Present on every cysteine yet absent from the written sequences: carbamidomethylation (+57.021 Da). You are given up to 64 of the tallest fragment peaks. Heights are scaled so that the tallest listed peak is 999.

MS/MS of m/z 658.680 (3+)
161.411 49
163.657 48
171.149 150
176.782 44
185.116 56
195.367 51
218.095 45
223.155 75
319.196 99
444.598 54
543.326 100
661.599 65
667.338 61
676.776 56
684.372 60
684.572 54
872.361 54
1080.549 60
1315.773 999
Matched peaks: y3 (319.196), b7 (684.372), b7-NH3 (667.338), a2 (171.149)
Proposed peptides:
  VVANVSNVSSTQNQVQTAK: 60%
  none of these: 40%
Observed mass: 1973.018 Da

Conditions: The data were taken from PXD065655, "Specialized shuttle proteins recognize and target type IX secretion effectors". The sample was taken from Flavobacterium johnsoniae. Sample details: strain: CJ1827 (streptomycin-resistant derivative of ATCC 17061); material: cell lysate; medium: Casitone Yeast Extract (CYE); extract: anti-GFP co-immunoprecipitation after DSSO cross-linking. Digestion enzyme: trypsin. Acquired on Q Exactive Plus. These are deconvoluted peaks, so an ion of higher charge, the precursor included, can appear at its 1+ m/z.